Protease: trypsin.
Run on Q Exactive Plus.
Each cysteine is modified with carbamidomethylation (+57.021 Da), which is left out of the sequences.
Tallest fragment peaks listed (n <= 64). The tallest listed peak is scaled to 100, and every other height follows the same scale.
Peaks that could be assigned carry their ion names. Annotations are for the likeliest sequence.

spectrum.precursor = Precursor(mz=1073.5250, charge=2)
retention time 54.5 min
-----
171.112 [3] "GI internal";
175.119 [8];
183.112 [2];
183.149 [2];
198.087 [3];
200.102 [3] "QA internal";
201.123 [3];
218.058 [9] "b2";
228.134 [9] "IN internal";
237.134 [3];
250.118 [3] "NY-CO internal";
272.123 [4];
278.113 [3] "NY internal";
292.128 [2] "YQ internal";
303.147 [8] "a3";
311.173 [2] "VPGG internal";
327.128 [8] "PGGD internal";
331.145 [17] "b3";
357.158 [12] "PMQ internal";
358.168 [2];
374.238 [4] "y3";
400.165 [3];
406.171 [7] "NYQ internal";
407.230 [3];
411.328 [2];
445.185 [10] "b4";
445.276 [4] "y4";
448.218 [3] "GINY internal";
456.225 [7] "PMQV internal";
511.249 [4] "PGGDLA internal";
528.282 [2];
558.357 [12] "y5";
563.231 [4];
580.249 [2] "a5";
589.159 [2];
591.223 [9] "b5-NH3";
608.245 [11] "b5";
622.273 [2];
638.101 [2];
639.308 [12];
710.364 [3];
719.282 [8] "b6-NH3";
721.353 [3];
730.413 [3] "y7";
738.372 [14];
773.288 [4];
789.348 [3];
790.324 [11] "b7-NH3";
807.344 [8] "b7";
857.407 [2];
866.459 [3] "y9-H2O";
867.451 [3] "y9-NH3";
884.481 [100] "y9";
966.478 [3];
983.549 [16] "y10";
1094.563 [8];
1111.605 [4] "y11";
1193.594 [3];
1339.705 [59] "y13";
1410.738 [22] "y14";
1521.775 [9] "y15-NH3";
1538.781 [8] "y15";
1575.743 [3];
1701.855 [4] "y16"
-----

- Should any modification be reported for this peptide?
  Nope.

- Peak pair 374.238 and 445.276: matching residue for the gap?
  Taking the difference yields 71.038, in agreement with alanine (A), residue mass 71.037.

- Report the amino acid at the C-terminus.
  Lysine, symbol K.

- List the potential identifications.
  CGINYQAPMQVPGGDLAQVK (confidence 99%)

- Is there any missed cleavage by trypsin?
  None present.

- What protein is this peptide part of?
  Tubulin alpha chain (PHATRDRAFT_54534, B7G0C3), residues 353 to 372.